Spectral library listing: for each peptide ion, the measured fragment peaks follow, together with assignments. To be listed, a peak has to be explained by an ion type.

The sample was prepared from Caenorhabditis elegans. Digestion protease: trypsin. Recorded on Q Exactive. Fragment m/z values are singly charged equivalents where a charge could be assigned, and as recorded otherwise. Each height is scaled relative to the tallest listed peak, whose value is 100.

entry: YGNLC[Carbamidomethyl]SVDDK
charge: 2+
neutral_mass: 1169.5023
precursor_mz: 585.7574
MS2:
(723.292 : 100) [y6]
(1007.442 : 49) [y9]
(335.135 : 48) [b3]
(221.092 : 48) [b2]
(147.112 : 40) [y1]
(262.139 : 25) [y2]
(377.166 : 23) [y3]
(836.381 : 16) [y7]
(193.096 : 16) [a2]
(563.265 : 15) [y5]
(950.424 : 10) [y8]
Reliability: 99%

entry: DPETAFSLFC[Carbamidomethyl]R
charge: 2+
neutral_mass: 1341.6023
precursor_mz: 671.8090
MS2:
(829.402 : 100) [y6]
(900.439 : 84) [y7]
(1001.487 : 82) [y8]
(682.335 : 60) [y5]
(185.092 : 45) [a2]
(213.087 : 44) [b2]
(342.130 : 36) [b3]
(1130.532 : 31) [y9]
(425.167 : 25) [b4-H2O]
(227.102 : 19) [internal PE]
(595.301 : 18) [y4]
(482.217 : 18) [y3]
(496.204 : 17) [b5-H2O]
(175.119 : 15) [y1]
(443.178 : 14) [b4]
(1112.522 : 13) [y9-H2O]
(324.120 : 12) [b3-H2O]
(195.076 : 12) [b2-H2O]
(199.108 : 9) [internal PE-CO]
(310.139 : 8) [internal PET-H2O]
(328.151 : 8) [internal PET]
(335.150 : 8) [y2]
(465.191 : 6) [y3-NH3]
(514.215 : 6) [b5]
(605.287 : 6) [y10-H2O++]
(318.124 : 6) [y2-NH3]
(231.098 : 4) [internal ET]
(983.478 : 4) [y8-H2O]
Reliability: 99%

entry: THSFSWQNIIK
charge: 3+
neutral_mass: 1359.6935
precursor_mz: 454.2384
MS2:
(159.092 : 100) [Imm-W]
(147.112 : 60) [y1]
(239.114 : 28) [b2]
(615.378 : 13) [y5]
(260.196 : 11) [y2]
(487.321 : 11) [y4]
Reliability: 99%